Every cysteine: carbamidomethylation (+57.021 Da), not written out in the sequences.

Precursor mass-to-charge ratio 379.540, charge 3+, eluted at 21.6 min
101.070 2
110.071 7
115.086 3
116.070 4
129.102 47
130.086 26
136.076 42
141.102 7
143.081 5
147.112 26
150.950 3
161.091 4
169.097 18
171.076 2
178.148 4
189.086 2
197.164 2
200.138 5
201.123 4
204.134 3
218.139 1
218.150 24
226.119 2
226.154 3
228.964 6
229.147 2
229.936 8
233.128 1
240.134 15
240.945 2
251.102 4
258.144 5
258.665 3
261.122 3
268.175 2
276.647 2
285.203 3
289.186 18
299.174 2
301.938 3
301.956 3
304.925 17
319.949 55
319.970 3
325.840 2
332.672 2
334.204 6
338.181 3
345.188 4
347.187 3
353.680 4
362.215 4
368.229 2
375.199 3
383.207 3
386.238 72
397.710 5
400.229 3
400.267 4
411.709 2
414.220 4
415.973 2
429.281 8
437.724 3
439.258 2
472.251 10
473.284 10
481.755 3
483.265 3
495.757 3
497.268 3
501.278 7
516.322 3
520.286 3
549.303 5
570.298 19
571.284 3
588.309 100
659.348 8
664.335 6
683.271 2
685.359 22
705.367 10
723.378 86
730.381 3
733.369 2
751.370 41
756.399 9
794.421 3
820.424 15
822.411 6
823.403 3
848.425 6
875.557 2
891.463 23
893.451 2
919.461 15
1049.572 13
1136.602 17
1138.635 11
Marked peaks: 147.112 -> y1+; 218.150 -> y2+; 289.186 -> y3+; 386.238 -> y4+; 549.303 -> y5+; 664.335 -> y6+; 332.672 -> y6++; 1049.572 -> y9+; 189.086 -> b2+; 345.188 -> b3+; 473.284 -> b4+; 588.309 -> b5+; 751.370 -> b6+; 848.425 -> b7+; 919.461 -> b8+; 495.757 -> b9++; 129.102 -> y1-H2O+; 130.086 -> y1-NH3+; 200.138 -> y2-H2O+; 201.123 -> y2-NH3+; 368.229 -> y4-H2O+; 171.076 -> b2-H2O+; 570.298 -> b5-H2O+; 571.284 -> b5-NH3+; 733.369 -> b6-H2O+; 161.091 -> a2+; 723.378 -> a6+; 820.424 -> a7+; 891.463 -> a8+; 1136.602 -> p+; 115.086 -> internal-AA-CO; 141.102 -> internal-PA-CO; 143.081 -> internal-AA; 169.097 -> internal-PA; 233.128 -> internal-YP-CO; 240.134 -> internal-PAA; 261.122 -> internal-YP; 285.203 -> internal-RK; 400.229 -> internal-RKD; 501.278 -> internal-TRKD; 136.076 -> Imm-Y
Leading candidate: STRKDYPAAK
Reliability: 0.99
Other possibilities: nothing close
Modifications: none
Theoretical neutral mass: 1135.5986 Da
Share of listed intensity explained: 70%
Bonds covered: 9 of 9
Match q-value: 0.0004
Protein: Myc proto-oncogene protein (MYC, P01106)
Location: 329-338
Measured neutral mass: 1135.598 Da

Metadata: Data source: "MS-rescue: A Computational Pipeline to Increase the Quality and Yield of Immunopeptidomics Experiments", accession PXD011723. The sample was obtained from Homo sapiens. There was no protease digestion in this experiment. Recorded on Orbitrap Fusion Lumos.